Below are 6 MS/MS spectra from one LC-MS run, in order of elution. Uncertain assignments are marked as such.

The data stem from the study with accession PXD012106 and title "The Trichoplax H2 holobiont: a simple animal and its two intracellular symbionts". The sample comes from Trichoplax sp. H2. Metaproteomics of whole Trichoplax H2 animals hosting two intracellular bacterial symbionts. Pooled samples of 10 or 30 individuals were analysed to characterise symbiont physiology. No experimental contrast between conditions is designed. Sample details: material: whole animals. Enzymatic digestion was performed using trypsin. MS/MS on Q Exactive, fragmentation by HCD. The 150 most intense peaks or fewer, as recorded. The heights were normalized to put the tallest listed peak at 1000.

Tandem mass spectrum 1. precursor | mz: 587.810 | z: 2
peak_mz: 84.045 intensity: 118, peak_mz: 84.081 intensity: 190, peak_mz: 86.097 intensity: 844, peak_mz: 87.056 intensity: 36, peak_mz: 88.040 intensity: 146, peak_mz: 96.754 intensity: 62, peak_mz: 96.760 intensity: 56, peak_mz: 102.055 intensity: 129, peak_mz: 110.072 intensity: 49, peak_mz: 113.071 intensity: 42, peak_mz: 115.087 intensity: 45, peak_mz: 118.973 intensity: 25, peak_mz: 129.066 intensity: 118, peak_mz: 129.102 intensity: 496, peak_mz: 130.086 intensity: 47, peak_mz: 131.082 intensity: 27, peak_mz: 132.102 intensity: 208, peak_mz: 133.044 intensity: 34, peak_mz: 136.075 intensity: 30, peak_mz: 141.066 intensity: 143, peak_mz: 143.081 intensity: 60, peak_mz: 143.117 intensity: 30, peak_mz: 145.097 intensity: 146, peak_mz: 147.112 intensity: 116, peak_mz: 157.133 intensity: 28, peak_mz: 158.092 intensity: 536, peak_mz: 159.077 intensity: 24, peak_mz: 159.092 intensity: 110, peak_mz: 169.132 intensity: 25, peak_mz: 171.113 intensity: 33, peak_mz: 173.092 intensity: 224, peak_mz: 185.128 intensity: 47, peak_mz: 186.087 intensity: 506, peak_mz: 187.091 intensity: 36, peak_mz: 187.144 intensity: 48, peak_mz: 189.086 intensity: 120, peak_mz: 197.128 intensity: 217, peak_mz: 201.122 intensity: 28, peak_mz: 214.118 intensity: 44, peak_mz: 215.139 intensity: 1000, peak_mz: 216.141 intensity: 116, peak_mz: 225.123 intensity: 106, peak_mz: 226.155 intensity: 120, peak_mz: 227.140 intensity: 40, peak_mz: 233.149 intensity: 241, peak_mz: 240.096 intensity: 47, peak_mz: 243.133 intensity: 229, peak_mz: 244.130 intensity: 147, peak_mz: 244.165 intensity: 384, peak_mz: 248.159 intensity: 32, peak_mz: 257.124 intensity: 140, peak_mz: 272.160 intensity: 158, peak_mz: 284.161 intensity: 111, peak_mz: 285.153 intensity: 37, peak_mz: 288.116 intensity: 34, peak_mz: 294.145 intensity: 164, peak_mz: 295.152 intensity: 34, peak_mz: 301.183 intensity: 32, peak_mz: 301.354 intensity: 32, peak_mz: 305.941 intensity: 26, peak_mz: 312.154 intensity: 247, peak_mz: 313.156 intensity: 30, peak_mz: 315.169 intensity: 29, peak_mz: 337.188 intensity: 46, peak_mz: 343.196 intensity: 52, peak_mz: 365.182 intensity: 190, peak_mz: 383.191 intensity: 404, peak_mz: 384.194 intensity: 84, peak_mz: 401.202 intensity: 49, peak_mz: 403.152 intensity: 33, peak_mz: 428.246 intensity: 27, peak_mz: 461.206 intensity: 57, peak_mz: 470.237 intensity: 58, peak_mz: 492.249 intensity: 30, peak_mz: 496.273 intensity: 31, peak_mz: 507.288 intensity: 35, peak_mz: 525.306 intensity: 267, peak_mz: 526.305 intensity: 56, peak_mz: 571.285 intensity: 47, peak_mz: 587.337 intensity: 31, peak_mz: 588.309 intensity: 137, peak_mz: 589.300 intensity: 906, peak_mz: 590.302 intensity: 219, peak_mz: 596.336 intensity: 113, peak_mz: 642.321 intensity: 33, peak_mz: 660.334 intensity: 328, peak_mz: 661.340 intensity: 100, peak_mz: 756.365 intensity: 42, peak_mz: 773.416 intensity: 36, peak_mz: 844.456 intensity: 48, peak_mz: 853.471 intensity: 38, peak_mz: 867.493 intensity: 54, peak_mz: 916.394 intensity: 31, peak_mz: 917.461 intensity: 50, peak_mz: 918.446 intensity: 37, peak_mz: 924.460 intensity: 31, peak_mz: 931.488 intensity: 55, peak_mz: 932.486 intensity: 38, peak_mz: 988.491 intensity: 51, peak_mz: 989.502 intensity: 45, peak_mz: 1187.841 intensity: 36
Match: EISALAPPTM[Oxidation]K picked at isotope +1 (90%)
Assignments: 84.045 = imm. E-H2O, 84.081 = imm. K-NH3, 86.097 = imm. L/I, 102.055 = a1, 129.102 = y1-H2O, 130.086 = y1-NH3, 147.112 = y1, 215.139 = a2, 216.141 = a2 isotope, 225.123 = b2-H2O, 243.133 = b2, 272.160 = ISA internal, 294.145 = y2, 295.152 = y5^2, 312.154 = b3-H2O, 313.156 = b3-H2O isotope, 343.196 = SALA internal, 383.191 = b4-H2O, 384.194 = b4-H2O isotope, 401.202 = b4, 428.246 = y4-CH4SO, 492.249 = y4, 496.273 = b5-H2O, 571.285 = y5-H2O, 596.336 = y6-CH4SO, 642.321 = y6-H2O, 660.334 = y6, 661.340 = y6 isotope, 773.416 = y7, 844.456 = y8, 867.493 = y9-CH4SO, 931.488 = y9, 932.486 = y9 isotope

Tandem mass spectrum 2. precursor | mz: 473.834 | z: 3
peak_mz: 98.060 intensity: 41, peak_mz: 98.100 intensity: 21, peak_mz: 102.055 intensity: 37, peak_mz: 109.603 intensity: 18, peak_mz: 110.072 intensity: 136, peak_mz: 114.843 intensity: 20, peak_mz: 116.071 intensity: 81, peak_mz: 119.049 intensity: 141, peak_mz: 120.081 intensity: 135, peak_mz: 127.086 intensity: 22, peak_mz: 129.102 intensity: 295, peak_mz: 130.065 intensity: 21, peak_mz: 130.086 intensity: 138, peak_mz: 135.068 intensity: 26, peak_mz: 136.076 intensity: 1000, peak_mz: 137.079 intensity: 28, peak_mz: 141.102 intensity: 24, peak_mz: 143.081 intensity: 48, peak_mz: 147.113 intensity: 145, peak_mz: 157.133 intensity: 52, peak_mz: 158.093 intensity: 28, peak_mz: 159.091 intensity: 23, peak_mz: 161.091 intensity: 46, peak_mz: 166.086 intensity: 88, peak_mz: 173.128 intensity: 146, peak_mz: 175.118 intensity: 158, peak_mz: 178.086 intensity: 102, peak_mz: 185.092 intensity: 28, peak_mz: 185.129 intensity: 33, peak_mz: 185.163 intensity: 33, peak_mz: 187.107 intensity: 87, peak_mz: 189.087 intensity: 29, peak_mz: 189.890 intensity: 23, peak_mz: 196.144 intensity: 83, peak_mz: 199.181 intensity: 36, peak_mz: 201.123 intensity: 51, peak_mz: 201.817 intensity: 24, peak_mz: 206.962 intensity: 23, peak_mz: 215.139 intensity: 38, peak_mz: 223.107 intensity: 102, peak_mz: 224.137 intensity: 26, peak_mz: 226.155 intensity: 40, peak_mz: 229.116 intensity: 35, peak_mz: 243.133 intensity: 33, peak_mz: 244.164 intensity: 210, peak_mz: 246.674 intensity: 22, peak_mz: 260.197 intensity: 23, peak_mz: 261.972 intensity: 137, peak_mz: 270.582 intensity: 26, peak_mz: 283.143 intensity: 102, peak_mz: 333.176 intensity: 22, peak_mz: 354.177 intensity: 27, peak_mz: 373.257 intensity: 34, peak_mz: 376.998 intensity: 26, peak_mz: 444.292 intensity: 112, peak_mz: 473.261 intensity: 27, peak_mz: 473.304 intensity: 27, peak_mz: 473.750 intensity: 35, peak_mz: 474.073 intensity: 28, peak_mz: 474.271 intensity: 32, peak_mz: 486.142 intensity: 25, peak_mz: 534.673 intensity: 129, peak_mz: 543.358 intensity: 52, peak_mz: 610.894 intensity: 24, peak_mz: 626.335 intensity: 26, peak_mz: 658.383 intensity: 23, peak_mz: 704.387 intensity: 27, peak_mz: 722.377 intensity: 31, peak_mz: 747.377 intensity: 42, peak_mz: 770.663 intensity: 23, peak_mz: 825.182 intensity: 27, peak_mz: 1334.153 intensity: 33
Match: no peptide assigned

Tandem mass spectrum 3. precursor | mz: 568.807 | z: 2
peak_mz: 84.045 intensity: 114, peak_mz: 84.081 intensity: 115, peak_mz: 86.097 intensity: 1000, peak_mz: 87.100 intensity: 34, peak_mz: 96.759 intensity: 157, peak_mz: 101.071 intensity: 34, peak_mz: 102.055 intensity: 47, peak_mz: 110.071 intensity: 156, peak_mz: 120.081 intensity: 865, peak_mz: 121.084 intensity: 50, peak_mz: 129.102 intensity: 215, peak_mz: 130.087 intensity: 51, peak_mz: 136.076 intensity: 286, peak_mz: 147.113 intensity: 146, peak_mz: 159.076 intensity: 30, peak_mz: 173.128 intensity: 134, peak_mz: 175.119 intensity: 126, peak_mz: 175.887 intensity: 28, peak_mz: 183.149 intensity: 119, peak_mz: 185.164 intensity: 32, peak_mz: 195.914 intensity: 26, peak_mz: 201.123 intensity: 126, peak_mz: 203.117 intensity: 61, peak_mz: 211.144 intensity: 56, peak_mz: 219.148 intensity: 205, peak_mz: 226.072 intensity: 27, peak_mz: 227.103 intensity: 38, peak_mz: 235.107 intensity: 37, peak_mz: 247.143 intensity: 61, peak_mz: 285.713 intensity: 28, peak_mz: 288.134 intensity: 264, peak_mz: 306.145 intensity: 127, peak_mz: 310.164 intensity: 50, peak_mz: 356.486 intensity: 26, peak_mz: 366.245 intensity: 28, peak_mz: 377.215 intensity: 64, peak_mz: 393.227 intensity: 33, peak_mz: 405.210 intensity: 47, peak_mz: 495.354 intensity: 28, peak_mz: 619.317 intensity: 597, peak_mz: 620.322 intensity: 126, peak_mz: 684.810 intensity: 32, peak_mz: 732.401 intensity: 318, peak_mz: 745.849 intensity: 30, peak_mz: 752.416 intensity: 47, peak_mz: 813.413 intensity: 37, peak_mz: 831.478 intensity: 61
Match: ASFVLPEFAR (75%)
Assignments: 84.045 = imm. E-H2O, 86.097 = imm. L/I, 87.100 = imm. L/I isotope, 102.055 = imm. E, 120.081 = imm. F, 121.084 = imm. F isotope, 159.076 = b2, 175.119 = y1, 183.149 = LP-CO internal, 211.144 = LP internal, 219.148 = FV-CO internal, 227.103 = PE internal, 235.107 = SF internal, 247.143 = FV internal, 288.134 = b3-H2O, 306.145 = b3, 310.164 = y5^2, 377.215 = a4, 393.227 = y3, 405.210 = b4, 619.317 = y5, 620.322 = y5 isotope, 732.401 = y6, 831.478 = y7

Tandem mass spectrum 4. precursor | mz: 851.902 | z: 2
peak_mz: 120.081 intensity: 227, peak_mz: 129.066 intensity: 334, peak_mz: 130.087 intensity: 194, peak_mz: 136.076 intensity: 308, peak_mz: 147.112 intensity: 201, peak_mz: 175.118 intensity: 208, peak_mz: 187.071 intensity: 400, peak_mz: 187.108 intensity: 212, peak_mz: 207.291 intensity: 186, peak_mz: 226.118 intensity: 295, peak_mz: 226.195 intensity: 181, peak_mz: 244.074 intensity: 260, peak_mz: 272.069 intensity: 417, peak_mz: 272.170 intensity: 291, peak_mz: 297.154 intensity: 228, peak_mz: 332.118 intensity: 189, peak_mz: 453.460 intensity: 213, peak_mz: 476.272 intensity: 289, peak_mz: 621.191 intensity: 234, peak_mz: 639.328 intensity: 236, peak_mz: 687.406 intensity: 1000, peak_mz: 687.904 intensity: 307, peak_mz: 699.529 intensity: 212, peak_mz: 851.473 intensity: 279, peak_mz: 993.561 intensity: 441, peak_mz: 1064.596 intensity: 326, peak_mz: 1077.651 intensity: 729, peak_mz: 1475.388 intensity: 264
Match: no reliable match

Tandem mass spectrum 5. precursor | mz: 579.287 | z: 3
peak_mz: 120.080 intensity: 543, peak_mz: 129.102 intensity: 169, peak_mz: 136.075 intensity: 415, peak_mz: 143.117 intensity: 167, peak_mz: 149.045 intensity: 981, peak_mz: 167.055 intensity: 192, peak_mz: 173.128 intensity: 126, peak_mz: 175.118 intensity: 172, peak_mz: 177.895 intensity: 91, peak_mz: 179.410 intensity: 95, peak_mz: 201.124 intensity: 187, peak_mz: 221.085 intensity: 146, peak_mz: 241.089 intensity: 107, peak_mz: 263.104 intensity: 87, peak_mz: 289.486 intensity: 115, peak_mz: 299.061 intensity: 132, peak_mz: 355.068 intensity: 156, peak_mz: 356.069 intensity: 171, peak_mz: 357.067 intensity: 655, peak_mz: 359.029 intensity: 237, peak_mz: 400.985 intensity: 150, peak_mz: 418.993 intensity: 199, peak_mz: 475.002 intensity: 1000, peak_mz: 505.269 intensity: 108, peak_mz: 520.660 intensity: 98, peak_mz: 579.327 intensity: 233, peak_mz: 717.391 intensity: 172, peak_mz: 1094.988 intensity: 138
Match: no reliable match

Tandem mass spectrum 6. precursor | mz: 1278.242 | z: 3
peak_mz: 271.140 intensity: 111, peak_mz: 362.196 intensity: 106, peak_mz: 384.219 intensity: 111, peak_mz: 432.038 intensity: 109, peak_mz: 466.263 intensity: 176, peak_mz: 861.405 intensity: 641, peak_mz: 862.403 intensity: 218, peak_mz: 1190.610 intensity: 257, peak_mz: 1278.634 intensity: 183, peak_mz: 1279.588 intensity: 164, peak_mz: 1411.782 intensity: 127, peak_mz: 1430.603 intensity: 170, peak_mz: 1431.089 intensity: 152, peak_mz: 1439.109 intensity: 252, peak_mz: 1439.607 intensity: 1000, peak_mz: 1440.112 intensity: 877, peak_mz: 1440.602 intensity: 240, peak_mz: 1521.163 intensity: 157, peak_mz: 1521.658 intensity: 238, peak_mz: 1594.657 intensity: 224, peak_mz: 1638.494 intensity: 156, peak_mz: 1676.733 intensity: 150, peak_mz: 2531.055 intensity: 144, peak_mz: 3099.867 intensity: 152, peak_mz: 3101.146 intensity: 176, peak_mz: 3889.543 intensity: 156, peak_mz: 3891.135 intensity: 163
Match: unassigned